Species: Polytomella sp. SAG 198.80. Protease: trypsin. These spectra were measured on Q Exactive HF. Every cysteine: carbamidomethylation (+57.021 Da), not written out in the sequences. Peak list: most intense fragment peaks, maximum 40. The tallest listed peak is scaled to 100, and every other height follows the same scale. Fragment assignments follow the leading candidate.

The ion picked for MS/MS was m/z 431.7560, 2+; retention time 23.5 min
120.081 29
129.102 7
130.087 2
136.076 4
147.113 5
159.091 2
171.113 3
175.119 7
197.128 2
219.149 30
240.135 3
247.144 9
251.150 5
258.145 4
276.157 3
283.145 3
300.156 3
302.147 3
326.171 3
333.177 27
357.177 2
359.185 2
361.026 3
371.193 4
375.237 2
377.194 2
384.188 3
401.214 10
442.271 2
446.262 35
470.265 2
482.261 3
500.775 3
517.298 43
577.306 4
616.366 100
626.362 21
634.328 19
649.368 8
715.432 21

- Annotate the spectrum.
  147.113 [y(1)]; 276.157 [y(2)]; 333.177 [y(3)]; 446.262 [y(4)]; 517.298 [y(5)]; 616.366 [y(6)]; 715.432 [y(7)]; 247.144 [b(2)]; 129.102 [y(1)-H2O]; 130.087 [y(1)-NH3]; 258.145 [y(2)-H2O]; 219.149 [a(2)]; 171.113 [int VA]; 300.156 [int LGE]; 371.193 [int ALGE]; 120.081 [imm F]

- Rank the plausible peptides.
  FVVALGEK (confidence 99%)

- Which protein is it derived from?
  AAA+ ATPase domain-containing protein (PPAR00522_LOCUS17297, A0A7S0YRT6, Polytomella parva), residues 112 to 119.